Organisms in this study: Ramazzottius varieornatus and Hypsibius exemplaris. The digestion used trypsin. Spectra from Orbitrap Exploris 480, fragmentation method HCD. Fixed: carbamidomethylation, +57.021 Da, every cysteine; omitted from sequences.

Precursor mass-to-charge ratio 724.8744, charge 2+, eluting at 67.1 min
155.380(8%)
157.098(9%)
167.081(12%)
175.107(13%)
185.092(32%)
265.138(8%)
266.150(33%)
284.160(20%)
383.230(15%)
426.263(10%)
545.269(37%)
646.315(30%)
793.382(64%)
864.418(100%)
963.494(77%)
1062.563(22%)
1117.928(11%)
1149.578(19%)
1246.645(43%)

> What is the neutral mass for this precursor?
1447.734 Da, the result of (m/z minus 1.00728) times 2.

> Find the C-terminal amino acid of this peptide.
Arginine, symbol R.

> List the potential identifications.
TTPSVVAFTPSGER
Match confidence: 99%

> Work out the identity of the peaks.
545.269 y5
646.315 y6
793.382 y7
864.418 y8
963.494 y9
1062.563 y10
1149.578 y11
1246.645 y12
185.092 b2-H2O
175.107 a2
266.150 int(PSV-H2O)
284.160 int(PSV)
383.230 int(PSVV)

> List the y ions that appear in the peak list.
y5, y6, y7, y8, y9, y10, y11 and y12.

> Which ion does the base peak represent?
mz=864.418; ion=y8; description=the last 8 residues (AFTPSGER), charge 1+